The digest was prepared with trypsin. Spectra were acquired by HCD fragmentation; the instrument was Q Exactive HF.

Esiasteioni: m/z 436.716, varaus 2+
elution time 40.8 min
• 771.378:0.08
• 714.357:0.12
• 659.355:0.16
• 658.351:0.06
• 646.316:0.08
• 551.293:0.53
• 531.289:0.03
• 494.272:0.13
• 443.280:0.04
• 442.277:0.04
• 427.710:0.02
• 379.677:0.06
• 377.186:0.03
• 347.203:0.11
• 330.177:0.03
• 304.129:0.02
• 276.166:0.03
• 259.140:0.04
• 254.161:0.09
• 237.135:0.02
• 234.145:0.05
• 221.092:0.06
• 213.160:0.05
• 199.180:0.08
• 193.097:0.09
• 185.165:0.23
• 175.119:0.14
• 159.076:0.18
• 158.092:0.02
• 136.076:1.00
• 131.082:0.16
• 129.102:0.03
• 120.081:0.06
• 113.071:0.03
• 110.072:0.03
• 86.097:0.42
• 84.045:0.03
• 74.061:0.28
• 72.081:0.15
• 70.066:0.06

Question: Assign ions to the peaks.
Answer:
- y1 +R, 175.119
- y2 +T, 276.166
- y3 +A, 347.203
- y4 +F, 494.272
- y5 +G, 551.293
- y6 +Y, 714.357
- y7 +G, 771.378
- b2 +TG, 159.076
- y1-NH3, 158.092
- y2-NH3, 259.140
- y3-NH3, 330.177
- y7-H2O++, 377.186
- b3-H2O, 304.129
- a1, 74.061
- a2, 131.082
- p-H2O++, 427.710
- int. GY-CO, 193.097
- int. GY, 221.092
- imm. F, 120.081
- imm. Y, 136.076

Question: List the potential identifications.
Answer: TGYGFATR, 99%

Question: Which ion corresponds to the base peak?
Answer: The ion at m/z 136.076 is imm. Y, corresponding to the immonium ion of tyrosine.

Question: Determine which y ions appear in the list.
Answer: y1, y2, y3, y4, y5, y6 and y7.

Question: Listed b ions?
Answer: b2.

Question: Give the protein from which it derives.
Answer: Organic solvent tolerance-like N-terminal domain-containing protein (PBR_2814, D8DZV3), residues 281 to 288.